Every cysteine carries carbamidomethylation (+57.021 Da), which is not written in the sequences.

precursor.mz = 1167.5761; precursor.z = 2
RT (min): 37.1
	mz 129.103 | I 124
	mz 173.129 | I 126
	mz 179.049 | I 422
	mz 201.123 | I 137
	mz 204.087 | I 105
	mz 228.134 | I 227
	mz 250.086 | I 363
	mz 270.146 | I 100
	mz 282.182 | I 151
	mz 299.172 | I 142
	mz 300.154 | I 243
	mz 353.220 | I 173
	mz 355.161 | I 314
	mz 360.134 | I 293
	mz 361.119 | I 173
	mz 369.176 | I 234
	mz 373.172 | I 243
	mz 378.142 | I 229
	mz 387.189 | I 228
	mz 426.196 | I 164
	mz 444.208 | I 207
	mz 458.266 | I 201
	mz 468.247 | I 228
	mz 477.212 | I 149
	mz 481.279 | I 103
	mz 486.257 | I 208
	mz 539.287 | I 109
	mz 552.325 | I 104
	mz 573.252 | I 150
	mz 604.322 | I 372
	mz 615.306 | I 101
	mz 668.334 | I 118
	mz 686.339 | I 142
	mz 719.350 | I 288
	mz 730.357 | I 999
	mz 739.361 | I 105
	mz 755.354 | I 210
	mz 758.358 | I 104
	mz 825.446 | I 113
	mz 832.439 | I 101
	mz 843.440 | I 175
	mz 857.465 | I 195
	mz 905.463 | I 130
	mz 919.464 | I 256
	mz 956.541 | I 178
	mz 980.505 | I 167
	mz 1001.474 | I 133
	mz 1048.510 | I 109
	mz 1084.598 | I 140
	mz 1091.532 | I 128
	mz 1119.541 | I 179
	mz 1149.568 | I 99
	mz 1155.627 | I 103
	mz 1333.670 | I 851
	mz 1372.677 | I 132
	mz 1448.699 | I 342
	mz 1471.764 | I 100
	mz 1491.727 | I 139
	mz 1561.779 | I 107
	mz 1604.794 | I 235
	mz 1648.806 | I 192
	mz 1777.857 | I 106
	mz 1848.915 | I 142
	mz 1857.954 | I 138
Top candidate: IADSVAESIDPQQHLPGVVQAC
Reliability: high, 99%
PTMs: only the fixed ones; Formula: C99H160N28O35S; Precursor error: +2.3 ppm; Protein match: Importin subunit beta-1 (KAP95, Q06142); Residues: 438-459; Species: Saccharomyces cerevisiae; Specificity: one end was not made by the enzyme
Identified fragments:
	mz 129.103 | I 124 | ann unknown
	mz 173.129 | I 126 | ann int. SI-CO
	mz 179.049 | I 422 | ann y1
	mz 201.123 | I 137 | ann int. SI
	mz 204.087 | I 105 | ann unknown
	mz 228.134 | I 227 | ann int. VQ
	mz 250.086 | I 363 | ann y2
	mz 270.146 | I 100 | ann unknown
	mz 282.182 | I 151 | ann unknown
	mz 299.172 | I 142 | ann int. VQA
	mz 300.154 | I 243 | ann b3
	mz 353.220 | I 173 | ann int. PGVV
	mz 355.161 | I 314 | ann unknown
	mz 360.134 | I 293 | ann y3-H2O
	mz 361.119 | I 173 | ann y3-NH3
	mz 369.176 | I 234 | ann b4-H2O
	mz 373.172 | I 243 | ann int. ADSV
	mz 378.142 | I 229 | ann y3
	mz 387.189 | I 228 | ann b4
	mz 426.196 | I 164 | ann unknown
	mz 444.208 | I 207 | ann unknown
	mz 458.266 | I 201 | ann unknown
	mz 468.247 | I 228 | ann b5-H2O
	mz 477.212 | I 149 | ann y4
	mz 481.279 | I 103 | ann int. PGVVQ
	mz 486.257 | I 208 | ann b5
	mz 539.287 | I 109 | ann b6-H2O
	mz 552.325 | I 104 | ann unknown
	mz 573.252 | I 150 | ann unknown
	mz 604.322 | I 372 | ann int. PQQHL
	mz 615.306 | I 101 | ann unknown
	mz 668.334 | I 118 | ann b7-H2O
	mz 686.339 | I 142 | ann b7
	mz 719.350 | I 288 | ann unknown
	mz 730.357 | I 999 | ann y7
	mz 739.361 | I 105 | ann unknown
	mz 755.354 | I 210 | ann b8-H2O
	mz 758.358 | I 104 | ann unknown
	mz 825.446 | I 113 | ann unknown
	mz 832.439 | I 101 | ann unknown
	mz 843.440 | I 175 | ann y8
	mz 857.465 | I 195 | ann unknown
	mz 905.463 | I 130 | ann unknown
	mz 919.464 | I 256 | ann unknown
	mz 956.541 | I 178 | ann unknown
	mz 980.505 | I 167 | ann y9
	mz 1001.474 | I 133 | ann b10
	mz 1048.510 | I 109 | ann unknown
	mz 1084.598 | I 140 | ann unknown
	mz 1091.532 | I 128 | ann y10-NH3
	mz 1119.541 | I 179 | ann unknown
	mz 1149.568 | I 99 | ann unknown
	mz 1155.627 | I 103 | ann unknown
	mz 1333.670 | I 851 | ann y12
	mz 1372.677 | I 132 | ann unknown
	mz 1448.699 | I 342 | ann y13
	mz 1471.764 | I 100 | ann unknown
	mz 1491.727 | I 139 | ann b14
	mz 1561.779 | I 107 | ann y14
	mz 1604.794 | I 235 | ann b15
	mz 1648.806 | I 192 | ann y15
	mz 1777.857 | I 106 | ann y16
	mz 1848.915 | I 142 | ann y17
	mz 1857.954 | I 138 | ann b18

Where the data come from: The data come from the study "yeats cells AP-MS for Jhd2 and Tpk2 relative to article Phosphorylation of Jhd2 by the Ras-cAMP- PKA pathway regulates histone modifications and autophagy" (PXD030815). The biological source of the sample is Saccharomyces cerevisiae. Digestion was done with trypsin. Run on Q Exactive HF, fragmented with HCD.